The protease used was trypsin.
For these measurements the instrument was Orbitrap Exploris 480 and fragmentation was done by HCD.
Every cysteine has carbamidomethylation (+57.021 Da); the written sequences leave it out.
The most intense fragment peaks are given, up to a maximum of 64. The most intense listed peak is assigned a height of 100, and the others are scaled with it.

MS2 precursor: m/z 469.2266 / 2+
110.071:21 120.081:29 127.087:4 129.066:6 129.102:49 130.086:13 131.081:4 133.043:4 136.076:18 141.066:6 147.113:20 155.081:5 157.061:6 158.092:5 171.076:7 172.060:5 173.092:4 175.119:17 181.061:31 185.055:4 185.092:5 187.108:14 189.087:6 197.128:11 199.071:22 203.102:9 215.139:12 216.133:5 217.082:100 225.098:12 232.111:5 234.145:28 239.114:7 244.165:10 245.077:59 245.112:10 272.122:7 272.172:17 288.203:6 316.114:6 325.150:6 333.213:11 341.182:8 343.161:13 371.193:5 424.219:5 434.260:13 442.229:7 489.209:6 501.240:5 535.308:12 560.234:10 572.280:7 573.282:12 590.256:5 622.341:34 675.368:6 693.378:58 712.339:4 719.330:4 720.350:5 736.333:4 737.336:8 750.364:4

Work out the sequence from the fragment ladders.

The neutral mass of the precursor (m/z 469.2266, 2+) is 936.439 Da.

Starting from water plus a proton (19.018), the y series reads from the C-terminus:
y1 147.113: +128.095 = K
y2 234.145: +87.032 = S
y3 333.213: +99.068 = V
y4 434.260: +101.047 = T
y5 535.308: +101.048 = T
y6 622.341: +87.033 = S
y7 693.378: +71.037 = A
How far from the last y ion to MH+? 244.07 = a gap that may be D + E (this step gives no order)

Start at 1.007 (a proton) and follow the b series from the N-terminus:
b2 245.077: +244.070 = a gap that may be D + E, or M(+15.99) + P (this step gives no order)
b3 316.114: +71.037 = A

Reading, N- to C-terminus: <244.070>ASTTVSK (unresolved stretches are given as masses).

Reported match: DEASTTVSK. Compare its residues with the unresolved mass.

244.070 Da is DE, whose residues add up to 244.070.
The whole peptide comes to 936.440 Da, against 936.439 measured.

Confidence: confident
Annotation: 129.10 y1-18 | 130.09 y1-17 | 147.11 y1 | 171.08 int(ST-18) | 185.09 int(TT-18) | 187.11 int(VS) | 189.09 int(ST) | 203.10 int(TT) | 216.13 y2-18 | 217.08 a2 | 234.15 y2 | 245.08 b2 | 316.11 b3 | 333.21 y3 | 434.26 y4 | 535.31 y5 | 622.34 y6 | 675.37 y7-18 | 693.38 y7